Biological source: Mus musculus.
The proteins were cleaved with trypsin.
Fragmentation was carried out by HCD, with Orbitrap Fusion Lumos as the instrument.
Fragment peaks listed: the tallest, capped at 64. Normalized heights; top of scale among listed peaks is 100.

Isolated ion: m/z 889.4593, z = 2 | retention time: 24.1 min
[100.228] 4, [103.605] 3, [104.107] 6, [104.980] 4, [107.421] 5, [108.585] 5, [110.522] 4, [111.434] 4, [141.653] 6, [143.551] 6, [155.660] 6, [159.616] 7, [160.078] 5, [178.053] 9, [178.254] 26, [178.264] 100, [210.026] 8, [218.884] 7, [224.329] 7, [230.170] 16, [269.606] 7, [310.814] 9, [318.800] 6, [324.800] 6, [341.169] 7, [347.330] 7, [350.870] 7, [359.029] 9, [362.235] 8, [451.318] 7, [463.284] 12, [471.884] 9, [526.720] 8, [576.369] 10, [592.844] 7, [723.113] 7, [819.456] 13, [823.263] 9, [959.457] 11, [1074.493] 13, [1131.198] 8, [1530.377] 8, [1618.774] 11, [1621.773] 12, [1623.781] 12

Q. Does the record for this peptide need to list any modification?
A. Yes, it is modified: a TMTpro tag on the N-terminus, carbamidomethylation on C6, carbamidomethylation on C9 and a TMTpro tag on K10.

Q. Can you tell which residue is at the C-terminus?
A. Lysine, written K.

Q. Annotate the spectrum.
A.
mz,ion
451.32,y1
959.46,y5
1074.49,y6
362.24,b1
463.28,b2
576.37,b3
819.46,b5

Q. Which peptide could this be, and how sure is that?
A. [+304.2071]-GTIQDC[+57.0215]STC[+57.0215]K[+304.2071]
Est. probability: 99%
Not ruled out: none close

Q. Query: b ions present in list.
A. b1, b2, b3 and b5.

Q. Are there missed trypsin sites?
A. There are none.

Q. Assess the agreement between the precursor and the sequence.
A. The calculated m/z equals 889.4571; accordingly, the error equals +2.5 ppm.